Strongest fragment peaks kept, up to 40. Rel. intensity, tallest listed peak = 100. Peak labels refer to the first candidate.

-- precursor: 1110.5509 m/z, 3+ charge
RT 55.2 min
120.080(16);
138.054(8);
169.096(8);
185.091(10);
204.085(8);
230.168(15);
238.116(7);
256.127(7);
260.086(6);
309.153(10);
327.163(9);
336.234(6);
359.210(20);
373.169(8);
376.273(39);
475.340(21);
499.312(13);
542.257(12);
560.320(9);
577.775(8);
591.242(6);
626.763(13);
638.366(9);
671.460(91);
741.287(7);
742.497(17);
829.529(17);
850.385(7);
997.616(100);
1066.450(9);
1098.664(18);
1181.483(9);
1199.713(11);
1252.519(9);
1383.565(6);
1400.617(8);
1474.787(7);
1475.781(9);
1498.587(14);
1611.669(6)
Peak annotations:
120.080 F immonium
169.096 PA internal
230.168 tag ion
238.116 PAS-H2O internal
256.127 PAS internal
260.086 SGD internal
327.163 PASA internal
336.234 y4++
359.210 b1
373.169 LSGD internal
376.273 y1
475.340 y2
499.312 y8++
638.366 b4-H3PO4
671.460 y4
742.497 y5
829.529 y6
850.385 b5
997.616 y8
1066.450 b7
1098.664 y9
1181.483 b8
1199.713 y10
1252.519 b9
1383.565 b10
1400.617 b11-H3PO4
1498.587 b11
1611.669 b12
Proposed peptide: (tmt)-EPS(ph)LNTDDAMDILSGDFTTPASAPVVK(tmt)
Chance of being right: 98%
Competing matches: none
PTMs: a TMT 6/10/11-plex tag on the N-terminus, phosphorylation on S3 and a TMT 6/10/11-plex tag on K27 | Chemical formula: C136[13C]8H232N31[15N]2O52PS | Monoisotopic mass: 3328.6192 Da | Mass error: +3.5 ppm | Matched intensity: 82% | Bonds covered: 16 of 26 | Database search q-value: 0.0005 | Protein: Calpastatin (cast, A0A8M3ALB2) | Residues: 427-453 | Neutral mass: 3328.631 Da | Order not shown by the fragments: P2-N5, T6-D7, L13-F17, P20-A21, P24-V25

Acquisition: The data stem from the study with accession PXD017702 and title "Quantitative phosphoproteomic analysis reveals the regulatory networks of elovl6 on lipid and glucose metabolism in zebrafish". The analysed material came from Danio rerio. Experimental condition: material: liver; extract: IMAC phosphopeptide enrichment; tmt mix: wild type and elovl6 knockout livers. Cleaved with trypsin. MS2 spectra: HCD, acquired on Q Exactive Plus.